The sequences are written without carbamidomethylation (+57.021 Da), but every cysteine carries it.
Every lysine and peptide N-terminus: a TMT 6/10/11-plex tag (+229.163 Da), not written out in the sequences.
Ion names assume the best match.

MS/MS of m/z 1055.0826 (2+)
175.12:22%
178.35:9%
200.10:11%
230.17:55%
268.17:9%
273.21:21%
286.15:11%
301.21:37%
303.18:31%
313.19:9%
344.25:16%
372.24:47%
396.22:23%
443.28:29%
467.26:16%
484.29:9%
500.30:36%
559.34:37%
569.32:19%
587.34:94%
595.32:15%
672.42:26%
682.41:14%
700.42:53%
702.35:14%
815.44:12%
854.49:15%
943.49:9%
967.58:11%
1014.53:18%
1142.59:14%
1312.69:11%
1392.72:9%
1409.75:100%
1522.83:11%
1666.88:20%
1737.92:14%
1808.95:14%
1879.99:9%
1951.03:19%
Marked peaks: 175.12 (y1 +R), 303.18 (y2 +Q), 702.35 (y6), 815.44 (y7 +L), 943.49 (y8 +Q), 1014.53 (y9 +A), 1142.59 (y10 +Q), 1312.69 (y12 +GL), 1409.75 (y13 +P), 1522.83 (y14 +L), 1666.88 (y16 +GS), 1737.92 (y17 +A), 1808.95 (y18 +A), 301.21 (b1 +A), 372.24 (b2 +A), 443.28 (b3 +A), 500.30 (b4 +G), 587.34 (b5 +S), 700.42 (b6 +L), 854.49 (b8 +PG), 967.58 (b9 +L), 286.15 (y2-NH3), 1392.72 (y13-NH3), 569.32 (b5-H2O), 682.41 (b6-H2O), 273.21 (a1), 344.25 (a2), 559.34 (a5), 672.42 (a6), 200.10 (int QA), 268.17 (int LPG), 313.19 (int LQA), 396.22 (int PGLQ), 467.26 (int PGLQA), 595.32 (int PGLQAQ), 230.17 (cleaved tag)
Putative IDs:
1) AAAGSLPGLQAQLAQAEQR [confident, 99%]
Molecular formula: C87[13C]4H154N27[15N]O29
Intensity explained: 95%
Backbone bonds with an ion: 15 of 18
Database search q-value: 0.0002
Source protein: FYVE and coiled-coil domain-containing protein 1 (FYCO1, Q9BQS8)
Protein positions: 970-988
Protein's organism: Homo sapiens
Neutral mass: 2108.151 Da

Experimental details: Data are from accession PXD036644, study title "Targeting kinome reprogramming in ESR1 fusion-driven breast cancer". Species listed for the study: Homo sapiens and Mus musculus. The sample: material: patient-derived xenograft tumor; clinical group: ER-positive breast cancer; fraction: 04. Proteins were subjected to digestion with trypsin. Instrument used: LTQ Orbitrap. Fragmentation used: HCD.